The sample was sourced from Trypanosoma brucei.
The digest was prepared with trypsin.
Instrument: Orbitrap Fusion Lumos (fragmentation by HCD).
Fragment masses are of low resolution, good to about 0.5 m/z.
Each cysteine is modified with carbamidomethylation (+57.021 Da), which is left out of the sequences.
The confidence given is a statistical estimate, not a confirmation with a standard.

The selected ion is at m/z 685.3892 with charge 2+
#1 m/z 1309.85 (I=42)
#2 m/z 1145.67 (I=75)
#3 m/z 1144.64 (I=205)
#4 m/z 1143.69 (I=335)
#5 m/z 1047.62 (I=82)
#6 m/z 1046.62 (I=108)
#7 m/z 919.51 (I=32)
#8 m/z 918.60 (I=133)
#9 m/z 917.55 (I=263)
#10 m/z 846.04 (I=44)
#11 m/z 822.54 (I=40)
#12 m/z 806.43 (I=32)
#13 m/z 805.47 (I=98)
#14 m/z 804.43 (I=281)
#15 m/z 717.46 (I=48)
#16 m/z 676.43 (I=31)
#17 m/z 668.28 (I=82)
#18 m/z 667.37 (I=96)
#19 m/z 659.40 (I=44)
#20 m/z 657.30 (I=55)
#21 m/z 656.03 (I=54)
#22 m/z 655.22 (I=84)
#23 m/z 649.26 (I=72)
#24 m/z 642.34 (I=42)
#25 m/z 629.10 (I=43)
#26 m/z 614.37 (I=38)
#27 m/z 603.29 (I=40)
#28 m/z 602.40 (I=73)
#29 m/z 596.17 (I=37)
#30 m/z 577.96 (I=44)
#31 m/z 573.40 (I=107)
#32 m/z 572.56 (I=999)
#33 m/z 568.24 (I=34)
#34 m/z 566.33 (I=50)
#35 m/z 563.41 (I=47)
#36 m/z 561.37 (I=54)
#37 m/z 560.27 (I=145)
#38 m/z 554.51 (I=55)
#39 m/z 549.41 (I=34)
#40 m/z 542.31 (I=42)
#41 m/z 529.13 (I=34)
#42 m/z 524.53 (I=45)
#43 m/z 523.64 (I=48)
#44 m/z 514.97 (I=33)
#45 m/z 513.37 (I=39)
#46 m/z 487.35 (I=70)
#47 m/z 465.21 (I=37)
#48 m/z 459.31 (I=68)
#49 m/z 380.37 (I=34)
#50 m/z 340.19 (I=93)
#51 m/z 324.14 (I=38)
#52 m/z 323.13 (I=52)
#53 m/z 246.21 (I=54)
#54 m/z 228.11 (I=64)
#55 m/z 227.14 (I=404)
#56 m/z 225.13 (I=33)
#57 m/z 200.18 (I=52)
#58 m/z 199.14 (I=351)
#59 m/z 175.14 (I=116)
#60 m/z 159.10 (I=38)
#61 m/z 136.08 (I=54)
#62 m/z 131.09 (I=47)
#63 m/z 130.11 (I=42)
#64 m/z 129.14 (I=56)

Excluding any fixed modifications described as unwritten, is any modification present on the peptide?
None to report.

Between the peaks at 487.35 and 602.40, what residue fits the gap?
Gap of 115.05 observed, consistent with residue mass 115.03 for aspartate (D).

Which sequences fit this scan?
ILPEISDDALKR (prob. 0.99)

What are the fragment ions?
175.14 = y1 | 199.14 = a2 | 227.14 = b2 | 459.31 = y8++ | 487.35 = y4 | 566.33 = b5 | 572.56 = y10++ | 602.40 = y5 | 676.43 = parent-H2O++ | 717.46 = y6 | 804.43 = y7 | 805.47 = y7 isotope | 917.55 = y8 | 918.60 = y8 isotope | 1046.62 = y9 | 1047.62 = y9 isotope | 1143.69 = y10 | 1144.64 = y10 isotope